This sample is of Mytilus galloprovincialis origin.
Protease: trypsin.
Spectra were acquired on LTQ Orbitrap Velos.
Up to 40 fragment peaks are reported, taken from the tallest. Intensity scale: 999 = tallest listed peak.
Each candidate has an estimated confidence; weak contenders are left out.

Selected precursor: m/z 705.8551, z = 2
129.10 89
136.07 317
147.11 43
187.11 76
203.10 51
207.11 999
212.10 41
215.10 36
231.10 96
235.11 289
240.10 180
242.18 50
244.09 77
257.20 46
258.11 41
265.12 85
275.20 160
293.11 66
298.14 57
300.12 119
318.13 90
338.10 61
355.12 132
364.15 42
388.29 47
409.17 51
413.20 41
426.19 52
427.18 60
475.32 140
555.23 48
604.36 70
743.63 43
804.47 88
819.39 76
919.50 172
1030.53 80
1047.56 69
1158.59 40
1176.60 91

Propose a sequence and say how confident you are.
AYEQDVTESLKK
Probability: 99%

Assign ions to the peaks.
129.10  y1-H2O
136.07  imm(Y)
147.11  y1
187.11  internal DV-CO
203.10  internal TE-CO
207.11  a2
215.10  internal DV
231.10  internal TE
235.11  b2
240.10  internal EQ-H2O
242.18  internal LK
244.09  internal QD
257.20  y2-H2O
258.11  internal EQ
265.12  internal YE-CO
275.20  y2
293.11  internal YE
300.12  internal TES-H2O
318.13  internal TES
364.15  b3
388.29  y3
475.32  y4
604.36  y5
804.47  y7
919.50  y8
1030.53  y9-NH3
1047.56  y9
1158.59  y10-H2O
1176.60  y10

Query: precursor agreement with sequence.
m/z (calc) = 705.8592; error = -5.8 ppm.

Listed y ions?
y1, y2, y3, y4, y5, y7, y8, y9 and y10.

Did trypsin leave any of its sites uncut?
The peptide has 1, after K11.

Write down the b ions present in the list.
b2 and b3.